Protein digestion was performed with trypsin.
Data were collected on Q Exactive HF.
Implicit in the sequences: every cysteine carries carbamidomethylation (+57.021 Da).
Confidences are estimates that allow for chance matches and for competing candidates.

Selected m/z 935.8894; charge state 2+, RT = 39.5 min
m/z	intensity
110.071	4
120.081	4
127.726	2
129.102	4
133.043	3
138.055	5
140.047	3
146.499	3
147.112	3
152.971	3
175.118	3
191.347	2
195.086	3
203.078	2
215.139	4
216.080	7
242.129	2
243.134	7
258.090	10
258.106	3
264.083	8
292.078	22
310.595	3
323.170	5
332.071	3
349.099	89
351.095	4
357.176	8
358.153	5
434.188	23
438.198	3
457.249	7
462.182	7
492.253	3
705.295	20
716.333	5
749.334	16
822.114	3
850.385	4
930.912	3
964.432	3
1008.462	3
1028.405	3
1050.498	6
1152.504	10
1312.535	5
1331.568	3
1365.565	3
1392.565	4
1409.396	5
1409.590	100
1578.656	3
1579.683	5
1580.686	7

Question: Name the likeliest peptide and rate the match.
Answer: CMGIPCSTNTPCGPYR
Estimated confidence: 99%
Alternative assignments: none

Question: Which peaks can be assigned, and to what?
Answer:
- a_1+, 133.043
- y_1+, 175.118
- internal-PC, 258.090
- a_2+, 264.083
- b_2+, 292.078
- b_3+, 349.099
- a_4+, 434.188
- b_4+, 462.182
- y_4+, 492.253
- y_12++, 705.295
- y_6+, 749.334
- y_7+, 850.385
- y_8+, 964.432
- y_10+, 1152.504
- y_11+, 1312.535
- y_12-NH3+, 1392.565
- y_12+, 1409.590
- y_14+, 1579.683
- y_14+ M+1, 1580.686

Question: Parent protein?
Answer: Uncharacterized protein LOC116297541 (LOC116297541, A0A6P8I287, Actinia tenebrosa), residues 68 to 83.

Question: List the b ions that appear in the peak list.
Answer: b2, b3 and b4.